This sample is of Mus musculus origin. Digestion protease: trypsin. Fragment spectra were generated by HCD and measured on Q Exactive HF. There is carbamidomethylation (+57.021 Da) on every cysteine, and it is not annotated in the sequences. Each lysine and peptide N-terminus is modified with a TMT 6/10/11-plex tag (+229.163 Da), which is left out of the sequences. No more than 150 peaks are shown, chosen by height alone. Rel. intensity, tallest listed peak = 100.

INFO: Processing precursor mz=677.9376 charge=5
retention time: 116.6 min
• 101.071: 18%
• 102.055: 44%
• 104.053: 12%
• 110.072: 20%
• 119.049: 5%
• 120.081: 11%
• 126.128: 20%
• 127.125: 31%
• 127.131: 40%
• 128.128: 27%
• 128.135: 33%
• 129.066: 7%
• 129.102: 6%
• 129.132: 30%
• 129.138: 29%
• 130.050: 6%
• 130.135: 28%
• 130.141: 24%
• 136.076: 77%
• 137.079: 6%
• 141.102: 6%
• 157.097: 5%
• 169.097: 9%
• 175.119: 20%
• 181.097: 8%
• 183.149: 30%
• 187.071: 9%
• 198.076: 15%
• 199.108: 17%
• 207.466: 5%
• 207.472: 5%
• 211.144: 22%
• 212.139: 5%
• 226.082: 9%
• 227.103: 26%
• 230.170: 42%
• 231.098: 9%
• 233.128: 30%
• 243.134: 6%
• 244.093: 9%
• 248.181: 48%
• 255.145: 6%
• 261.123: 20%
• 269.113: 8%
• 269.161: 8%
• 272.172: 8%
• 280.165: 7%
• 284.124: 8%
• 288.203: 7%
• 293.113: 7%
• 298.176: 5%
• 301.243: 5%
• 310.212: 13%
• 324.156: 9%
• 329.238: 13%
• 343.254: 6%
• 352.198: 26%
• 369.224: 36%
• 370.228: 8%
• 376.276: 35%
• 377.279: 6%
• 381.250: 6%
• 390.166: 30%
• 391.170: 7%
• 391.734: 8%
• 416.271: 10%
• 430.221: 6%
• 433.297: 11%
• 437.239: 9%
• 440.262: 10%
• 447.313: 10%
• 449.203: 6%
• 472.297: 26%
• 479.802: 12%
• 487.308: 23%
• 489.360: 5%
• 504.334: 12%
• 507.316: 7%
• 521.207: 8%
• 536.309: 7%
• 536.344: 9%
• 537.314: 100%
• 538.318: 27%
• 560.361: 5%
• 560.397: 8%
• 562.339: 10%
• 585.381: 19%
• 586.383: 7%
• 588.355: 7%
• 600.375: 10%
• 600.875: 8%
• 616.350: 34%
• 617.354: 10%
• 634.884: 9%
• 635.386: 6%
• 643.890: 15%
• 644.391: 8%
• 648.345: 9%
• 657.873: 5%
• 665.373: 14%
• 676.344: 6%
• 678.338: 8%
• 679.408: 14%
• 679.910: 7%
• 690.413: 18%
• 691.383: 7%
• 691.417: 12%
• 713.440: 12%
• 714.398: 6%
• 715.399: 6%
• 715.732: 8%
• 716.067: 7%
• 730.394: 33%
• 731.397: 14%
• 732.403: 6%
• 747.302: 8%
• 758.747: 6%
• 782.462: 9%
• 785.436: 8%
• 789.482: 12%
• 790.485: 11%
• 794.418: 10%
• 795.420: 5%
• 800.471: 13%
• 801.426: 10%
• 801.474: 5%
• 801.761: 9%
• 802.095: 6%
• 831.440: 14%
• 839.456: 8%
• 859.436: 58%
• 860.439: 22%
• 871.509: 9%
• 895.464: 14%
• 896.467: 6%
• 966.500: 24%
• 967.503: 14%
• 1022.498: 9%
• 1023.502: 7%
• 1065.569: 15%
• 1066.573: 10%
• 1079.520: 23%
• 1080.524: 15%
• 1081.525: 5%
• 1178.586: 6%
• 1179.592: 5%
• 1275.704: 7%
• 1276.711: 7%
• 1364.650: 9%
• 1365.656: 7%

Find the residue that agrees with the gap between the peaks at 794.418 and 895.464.
The spacing of 101.046 matches threonine (T), whose residue mass is 101.048.

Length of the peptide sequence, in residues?
29 residues long.

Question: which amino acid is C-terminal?
Arginine, symbol R.

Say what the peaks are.
y_1 at 175.119 | y_2 at 272.172 | y_3 at 369.224 | y_4 at 440.262 | y_5 at 537.314 | y_5^2 at 269.161 | y_6 at 665.373 | y_7 at 794.418 | y_8 at 895.464 | y_9 at 966.500 | y_10 at 1065.569 | y_12 at 1275.704 | b_1 at 329.238 | b_2 at 416.271 | b_3 at 487.308 | b_4 at 616.350 | b_5 at 730.394 | b_6 at 859.436 | b_7 at 1022.498 | b_8 at 1079.520 | b_9 at 1178.586 | b_11 at 1364.650 | y_2-NH3 at 255.145 | y_3-NH3 at 352.198 | y_6-NH3 at 648.345 | a_1 at 301.243 | a_4 at 588.355 | a_6 at 831.440 | internal GV-CO at 129.102 | internal PA-CO at 141.102 | internal GV at 157.097 | internal PA at 169.097 | internal PI-CO at 183.149 | internal GE at 187.071 | internal EP-CO at 199.108 | internal PI at 211.144 | internal EN-H2O at 226.082 | internal EP at 227.103 | internal TE at 231.098 | internal PY-CO at 233.128 | internal EN at 244.093 | internal PY at 261.123 | internal GEP at 284.124 | internal EY at 293.113 | internal PIV at 310.212 | internal PEP at 324.156 | internal PIVA at 381.250 | internal EPY at 390.166 | internal PEPI at 437.239 | internal EYGV at 449.203 | internal PYEM at 521.207 | internal PEPIV at 536.309 | internal PYEMPE at 747.302 | imm Q at 101.071 | imm E at 102.055 | imm M at 104.053 | imm Y at 136.076 | cleaved tag at 230.170 | tag reporter at 126.128 | tag reporter at 127.125 | tag reporter at 127.131 | tag reporter at 128.128 | tag reporter at 128.135 | tag reporter at 129.132 | tag reporter at 129.138 | tag reporter at 130.135 | tag reporter at 130.141 | imm Y 13C at 137.079 | y_3 13C at 370.228 | internal EPY 13C at 391.170 | y_5 13C at 538.318 | b_4 13C at 617.354 | b_5 13C at 731.397 | b_5 13C2 at 732.403 | y_7 13C at 795.420 | b_6 13C at 860.439 | y_8 13C at 896.467 | y_9 13C at 967.503 | b_7 13C at 1023.502 | y_10 13C at 1066.573 | b_8 13C at 1080.524 | b_8 13C2 at 1081.525 | b_9 13C at 1179.592 | y_12 13C at 1276.711 | b_11 13C at 1365.656

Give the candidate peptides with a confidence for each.
VSAENEYGVGEPYEMPEPIVATEQPAPPR 99%

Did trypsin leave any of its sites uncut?
Zero missed sites.

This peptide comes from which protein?
Titin (Ttn, A2ASS6), residues 30311 to 30339.